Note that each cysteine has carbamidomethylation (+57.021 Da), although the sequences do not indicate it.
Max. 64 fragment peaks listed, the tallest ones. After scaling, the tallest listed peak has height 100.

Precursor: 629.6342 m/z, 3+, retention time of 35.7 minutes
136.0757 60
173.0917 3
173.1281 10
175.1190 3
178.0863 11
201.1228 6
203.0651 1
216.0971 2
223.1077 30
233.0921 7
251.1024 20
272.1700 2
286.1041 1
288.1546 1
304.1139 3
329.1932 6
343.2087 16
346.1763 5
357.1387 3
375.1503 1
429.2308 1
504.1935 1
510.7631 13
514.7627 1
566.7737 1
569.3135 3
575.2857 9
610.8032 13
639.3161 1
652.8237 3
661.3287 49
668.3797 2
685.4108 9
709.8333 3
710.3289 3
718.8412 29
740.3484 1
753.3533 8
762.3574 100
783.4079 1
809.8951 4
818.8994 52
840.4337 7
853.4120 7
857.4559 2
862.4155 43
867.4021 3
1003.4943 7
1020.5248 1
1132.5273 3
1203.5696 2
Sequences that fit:
#1 YSISDTAEYGDVTRGPR (confidence 99%)
PTMs: none
Molecular formula: C80H123N23O30
Monoisotopic mass: 1885.8806 Da
Error: +0.1 ppm
Intensity explained: 95%
Backbone bonds with an ion: 13 of 16
Taxon: Frankia alni
Observed mass: 1885.881 Da
Stretches of unproven order: G10-D11, V12-R14
Annotation:
136.0757 60 imm. Y
173.0917 3 int. TA
173.1281 10 int. SI-CO
175.1190 3 y1
178.0863 11 ?
201.1228 6 int. SI
203.0651 1 int. SD
216.0971 2 ?
223.1077 30 a2
233.0921 7 b2-H2O
251.1024 20 b2
272.1700 2 y2
286.1041 1 int. SDT-H2O
288.1546 1 int. SIS
304.1139 3 int. SDT
329.1932 6 y3
343.2087 16 y6²⁺
346.1763 5 b3-H2O
357.1387 3 ?
375.1503 1 int. SDTA
429.2308 1 y8²⁺
504.1935 1 ?
510.7631 13 y9²⁺
514.7627 1 ?
566.7737 1 y10-NH3²⁺
569.3135 3 y5-NH3
575.2857 9 y10²⁺
610.8032 13 y11²⁺
639.3161 1 ?
652.8237 3 ?
661.3287 49 y12²⁺
668.3797 2 y6-NH3
685.4108 9 y6
709.8333 3 y13-H2O²⁺
710.3289 3 y13-NH3²⁺
718.8412 29 y13²⁺
740.3484 1 ?
753.3533 8 y14-H2O²⁺
762.3574 100 y14²⁺
783.4079 1 y7-NH3
809.8951 4 y15-H2O²⁺
818.8994 52 y15²⁺
840.4337 7 y8-NH3
853.4120 7 y16-H2O²⁺
857.4559 2 y8
862.4155 43 y16²⁺
867.4021 3 ?
1003.4943 7 y9-NH3
1020.5248 1 y9
1132.5273 3 y10-NH3
1203.5696 2 y11-NH3

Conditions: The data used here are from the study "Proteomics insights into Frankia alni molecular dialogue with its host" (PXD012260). The sample is from Frankia alni ACN14a. The sample: strain: ACN14a. Cleavage enzyme: trypsin. Data acquired on Q Exactive.